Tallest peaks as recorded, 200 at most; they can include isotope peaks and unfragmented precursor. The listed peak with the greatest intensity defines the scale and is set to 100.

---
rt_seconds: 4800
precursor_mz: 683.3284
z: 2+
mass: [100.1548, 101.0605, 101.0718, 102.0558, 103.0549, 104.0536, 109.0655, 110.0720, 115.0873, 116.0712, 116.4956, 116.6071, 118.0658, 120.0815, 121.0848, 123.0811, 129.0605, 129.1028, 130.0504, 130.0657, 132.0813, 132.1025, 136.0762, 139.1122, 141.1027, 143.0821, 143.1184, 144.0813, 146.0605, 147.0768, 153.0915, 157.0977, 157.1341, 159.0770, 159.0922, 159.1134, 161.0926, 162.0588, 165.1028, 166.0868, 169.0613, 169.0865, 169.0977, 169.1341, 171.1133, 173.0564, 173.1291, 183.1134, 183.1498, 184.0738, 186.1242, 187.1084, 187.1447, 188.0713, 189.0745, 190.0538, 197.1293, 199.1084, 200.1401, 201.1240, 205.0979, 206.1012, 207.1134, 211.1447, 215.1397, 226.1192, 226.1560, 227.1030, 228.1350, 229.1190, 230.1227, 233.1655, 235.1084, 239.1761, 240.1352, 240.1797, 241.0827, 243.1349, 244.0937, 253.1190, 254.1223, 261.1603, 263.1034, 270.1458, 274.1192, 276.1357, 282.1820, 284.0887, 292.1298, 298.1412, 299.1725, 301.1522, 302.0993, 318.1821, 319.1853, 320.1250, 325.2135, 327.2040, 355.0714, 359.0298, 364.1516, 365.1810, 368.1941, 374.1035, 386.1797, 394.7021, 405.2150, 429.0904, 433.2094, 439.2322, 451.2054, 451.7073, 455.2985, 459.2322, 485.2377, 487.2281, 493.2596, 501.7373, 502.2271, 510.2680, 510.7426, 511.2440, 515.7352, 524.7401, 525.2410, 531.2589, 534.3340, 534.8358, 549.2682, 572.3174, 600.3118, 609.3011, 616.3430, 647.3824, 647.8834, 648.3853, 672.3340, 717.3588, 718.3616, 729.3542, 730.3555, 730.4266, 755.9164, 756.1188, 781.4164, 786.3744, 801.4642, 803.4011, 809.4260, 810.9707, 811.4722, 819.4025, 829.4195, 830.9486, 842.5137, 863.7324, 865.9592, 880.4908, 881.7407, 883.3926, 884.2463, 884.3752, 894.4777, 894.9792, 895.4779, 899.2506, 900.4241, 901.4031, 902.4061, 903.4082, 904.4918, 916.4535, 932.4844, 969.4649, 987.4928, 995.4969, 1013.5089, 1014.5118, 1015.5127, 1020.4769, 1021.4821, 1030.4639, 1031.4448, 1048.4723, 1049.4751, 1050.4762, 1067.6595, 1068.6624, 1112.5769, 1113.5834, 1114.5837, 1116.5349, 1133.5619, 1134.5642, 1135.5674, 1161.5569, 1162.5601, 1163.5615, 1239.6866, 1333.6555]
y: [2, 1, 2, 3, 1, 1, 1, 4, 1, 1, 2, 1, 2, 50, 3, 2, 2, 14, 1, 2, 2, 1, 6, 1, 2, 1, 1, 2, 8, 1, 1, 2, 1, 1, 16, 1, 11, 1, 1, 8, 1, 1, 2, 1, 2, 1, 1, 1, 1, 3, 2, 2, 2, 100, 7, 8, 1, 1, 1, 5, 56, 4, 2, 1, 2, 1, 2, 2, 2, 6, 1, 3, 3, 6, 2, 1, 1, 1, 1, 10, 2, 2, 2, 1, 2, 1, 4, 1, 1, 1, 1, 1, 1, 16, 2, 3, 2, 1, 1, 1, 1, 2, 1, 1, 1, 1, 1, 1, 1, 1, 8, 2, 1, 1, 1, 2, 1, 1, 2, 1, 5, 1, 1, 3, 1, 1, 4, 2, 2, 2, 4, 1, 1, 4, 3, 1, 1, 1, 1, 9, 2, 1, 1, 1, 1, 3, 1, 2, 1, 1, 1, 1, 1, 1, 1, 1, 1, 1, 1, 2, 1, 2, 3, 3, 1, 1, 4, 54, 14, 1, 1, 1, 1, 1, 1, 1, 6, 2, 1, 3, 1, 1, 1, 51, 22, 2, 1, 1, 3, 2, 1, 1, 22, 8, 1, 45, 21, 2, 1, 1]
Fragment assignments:
immonium E: 102.0558
immonium F: 120.0815
immonium F isotope: 121.0848
immonium W: 159.0922
internal GD: 173.0564
internal TI-28: 187.1447
internal TI-18: 197.1293
y1: 205.0979
y1 isotope: 206.1012
internal TI: 215.1397
internal FL-28: 233.1655
internal DF-28: 235.1084
internal IE: 243.1349
internal FL: 261.1603
internal DF: 263.1034
internal EGD-18: 284.0887
internal EGD: 302.0993
y2: 318.1821
y2 isotope: 319.1853
internal GDF: 320.1250
b6^2: 365.1810
b3: 386.1797
internal GDFL: 433.2094
b8^2: 451.2054
b8^2 isotope: 451.7073
a4: 459.2322
b4: 487.2281
b9-18^2: 515.7352
b9^2: 524.7401
b9^2 isotope: 525.2410
a5: 572.3174
b5: 600.3118
b6: 729.3542
b6 isotope: 730.3555
b7: 786.3744
b8-18: 883.3926
b8-17: 884.3752
b8: 901.4031
b8 isotope: 902.4061
b8 2nd isotope: 903.4082
a9: 1020.4769
a9 isotope: 1021.4821
b9-18: 1030.4639
b9-17: 1031.4448
b9: 1048.4723
b9 isotope: 1049.4751
b9 2nd isotope: 1050.4762
a10: 1133.5619
a10 isotope: 1134.5642
a10 2nd isotope: 1135.5674
b10: 1161.5569
b10 isotope: 1162.5601
b10 2nd isotope: 1163.5615
Likeliest peptide: NDRTIEGDFLW - confident, 99%
Modifications: none
Calculated mass: 1364.6361 Da
Precursor mass error: +4.5 ppm
Share of listed intensity explained: 55%
Backbone bonds with an ion: 8 of 10
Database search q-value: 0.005
From protein: Brevican core protein (Bcan, Q61361)
Stretches of unproven order: N1-R3

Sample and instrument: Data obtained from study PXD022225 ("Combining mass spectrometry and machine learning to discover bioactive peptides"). Taxonomy: Mus musculus. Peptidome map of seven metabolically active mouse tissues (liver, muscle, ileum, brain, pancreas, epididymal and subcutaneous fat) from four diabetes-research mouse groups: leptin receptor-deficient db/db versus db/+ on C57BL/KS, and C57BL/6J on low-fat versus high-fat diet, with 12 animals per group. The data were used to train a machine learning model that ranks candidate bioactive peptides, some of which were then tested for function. The samples were not digested with a protease. The technique used to fragment the peptides was HCD.